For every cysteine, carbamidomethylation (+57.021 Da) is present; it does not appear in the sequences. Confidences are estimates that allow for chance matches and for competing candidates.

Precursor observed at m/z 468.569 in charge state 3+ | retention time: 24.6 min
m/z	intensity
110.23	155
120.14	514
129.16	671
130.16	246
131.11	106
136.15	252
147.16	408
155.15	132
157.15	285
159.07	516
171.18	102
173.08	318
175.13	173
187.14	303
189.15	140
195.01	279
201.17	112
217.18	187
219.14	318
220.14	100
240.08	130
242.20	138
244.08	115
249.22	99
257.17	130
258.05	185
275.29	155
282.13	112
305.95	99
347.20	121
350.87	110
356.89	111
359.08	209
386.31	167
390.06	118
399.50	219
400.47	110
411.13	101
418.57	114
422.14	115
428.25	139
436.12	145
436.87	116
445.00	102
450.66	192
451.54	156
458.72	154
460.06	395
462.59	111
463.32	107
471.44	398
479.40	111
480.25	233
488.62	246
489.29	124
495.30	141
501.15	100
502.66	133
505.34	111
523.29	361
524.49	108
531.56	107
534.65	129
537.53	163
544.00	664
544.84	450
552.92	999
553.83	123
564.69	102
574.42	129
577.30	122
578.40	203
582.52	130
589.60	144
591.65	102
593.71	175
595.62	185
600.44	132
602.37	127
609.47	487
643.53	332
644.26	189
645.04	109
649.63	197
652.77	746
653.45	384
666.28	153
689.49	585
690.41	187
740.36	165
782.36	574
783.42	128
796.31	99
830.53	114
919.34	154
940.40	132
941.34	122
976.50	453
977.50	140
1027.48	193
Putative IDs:
1. VSLQGHGSDTFQK (firm, 99%)
PTMs: none
Calculated mass: 1402.6841 Da
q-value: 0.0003
Precursor neutral mass: 1402.685 Da
Labelled peaks: Imm-H at 110.23, Imm-F at 120.14, y1-H2O at 129.16, y1 at 147.16, a2 at 159.07, b2 at 187.14, y2-H2O at 257.17, y2 at 275.29, b4 at 428.25, y8++ at 460.06, y4-H2O at 505.34, y4 at 523.29, y4 isotope at 524.49, y10++ at 552.92, y11++ at 609.47, y12++ at 652.77, y7 at 782.36, y7 isotope at 783.42, y9 at 976.50, y9 isotope at 977.50

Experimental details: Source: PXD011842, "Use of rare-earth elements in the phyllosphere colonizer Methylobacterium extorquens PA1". In terms of species, the sample is from Methylorubrum extorquens PA1. The sample: strain: PA1; material: bacterial cells; setting: in planta (Arabidopsis thaliana phyllosphere). Proteolysis was carried out with trypsin. Data were collected with HCD fragmentation on Orbitrap Fusion. Fragment tolerance: 0.5 m/z.